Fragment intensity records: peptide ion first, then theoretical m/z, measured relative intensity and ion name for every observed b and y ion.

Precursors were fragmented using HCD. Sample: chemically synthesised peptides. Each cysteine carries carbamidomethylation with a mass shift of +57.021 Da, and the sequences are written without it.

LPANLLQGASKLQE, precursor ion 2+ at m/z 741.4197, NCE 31
148.060   50 = y1
211.144   360 = b2
276.119   370 = y2
282.181   220 = b3
389.203   150 = y3
396.224   999 = b4
509.308   789 = b5
517.298   210 = y4
547.322   110 = b11^2
603.864   130 = b12^2
604.330   320 = y5
622.392   200 = b6
667.893   260 = b13^2
675.367   120 = y6
684.878   450 = y13^2
732.389   729 = y7
750.451   230 = b7
807.472   60 = b8
860.447   290 = y8
878.509   170 = b9
965.541   90 = b10
973.531   509 = y9
1086.615   140 = y10
1093.636   190 = b11
1200.658   140 = y11
1206.720   190 = b12
1271.695   170 = y12
1368.748   40 = y13

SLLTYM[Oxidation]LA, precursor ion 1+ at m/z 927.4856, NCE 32
201.123   752 = b2
203.139   86 = y2
314.207   387 = b3
350.174   999 = y3
415.255   666 = b4
513.238   215 = y4
578.318   193 = b5
725.354   269 = b6

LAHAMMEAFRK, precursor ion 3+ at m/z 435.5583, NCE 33
147.113   130 = y1
185.128   160 = b2
225.645   60 = y3^2
261.163   260 = y4^2
262.636   10 = b5^2
303.214   110 = y2
322.187   569 = b3
325.685   20 = y5^2
328.156   20 = b6^2
391.205   80 = y6^2
393.224   809 = b4
450.282   569 = y3
456.725   40 = y7^2
492.244   110 = y8^2
521.319   999 = y4
524.265   430 = b5
560.773   270 = y9^2
596.292   80 = y10^2
650.362   679 = y5
655.305   160 = b6
781.403   380 = y6
784.348   150 = b7
855.385   120 = b8
912.443   260 = y7
983.480   330 = y8

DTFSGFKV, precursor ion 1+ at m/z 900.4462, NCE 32
217.082   170 = b2
246.181   999 = y2
364.150   140 = b3
393.250   250 = y3
450.271   420 = y4
451.182   140 = b4
508.204   330 = b5
537.303   500 = y5
655.272   240 = b6
684.372   280 = y6
783.367   80 = b7
785.419   200 = y7

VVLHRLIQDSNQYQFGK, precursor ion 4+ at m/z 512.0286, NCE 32
147.113   230 = y1
199.144   450 = b2
204.134   609 = y2
303.198   20 = b5^2
312.228   50 = b3
320.543   20 = b8^3
321.666   60 = y5^2
351.203   999 = y3
358.885   60 = b9^3
359.740   120 = b6^2
416.282   100 = b7^2
425.910   20 = b11^3
449.287   50 = b4
479.261   639 = y4
537.825   689 = b9^2
581.341   340 = b10^2
605.388   90 = b5
638.362   539 = b11^2
642.325   679 = y5
702.391   290 = b12^2
718.472   100 = b6
770.383   80 = y6
831.556   260 = b7
867.440   20 = y14^2
884.426   40 = y7
959.615   90 = b8
1074.642   60 = b9
1161.674   20 = b10
1275.717   40 = b11

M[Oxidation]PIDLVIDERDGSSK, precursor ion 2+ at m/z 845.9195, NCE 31
147.113   160 = y1
245.095   230 = b2
358.180   370 = b3
473.206   330 = b4
586.291   190 = b5
609.820   210 = y11^2
667.333   160 = y12^2
772.402   230 = y14^2
778.369   759 = y7
893.396   509 = y8
1006.480   999 = y9
1105.548   619 = y10
1218.632   410 = y11
1333.659   749 = y12
1446.743   230 = y13

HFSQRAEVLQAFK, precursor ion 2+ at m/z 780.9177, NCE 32
147.113   300 = y1
285.135   340 = b2
294.181   350 = y2
365.218   250 = y3
428.707   60 = b7^2
478.241   200 = b8^2
493.277   170 = y4
534.783   270 = b9^2
598.812   999 = b10^2
606.361   80 = y5
634.331   959 = b11^2
707.865   150 = b12^2
712.388   150 = y12^2
856.406   150 = b7
955.474   230 = b8
1068.558   350 = b9
1196.617   260 = b10
1267.654   280 = b11
1276.701   230 = y11
1414.723   60 = b12

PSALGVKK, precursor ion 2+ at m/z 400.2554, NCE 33
147.113   689 = y1
185.092   260 = b2
256.129   220 = b3
275.208   500 = y2
308.213   40 = y6^2
369.213   50 = b4
374.276   70 = y3
426.235   120 = b5
431.298   270 = y4
525.303   40 = b6
544.382   200 = y5
615.419   410 = y6
702.451   999 = y7

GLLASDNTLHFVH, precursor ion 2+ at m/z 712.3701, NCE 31
156.077   769 = y1
171.113   500 = b2
255.145   130 = y2
284.197   999 = b3
355.234   140 = b4
402.214   190 = y3
535.257   350 = y9^2
539.273   450 = y4
570.775   410 = y10^2
627.317   270 = y11^2
652.357   100 = y5
753.404   110 = y6
867.447   180 = y7
982.474   220 = y8
1022.527   80 = b10
1069.506   719 = y9
1140.543   779 = y10
1169.595   100 = b11
1253.627   190 = y11
1268.663   140 = b12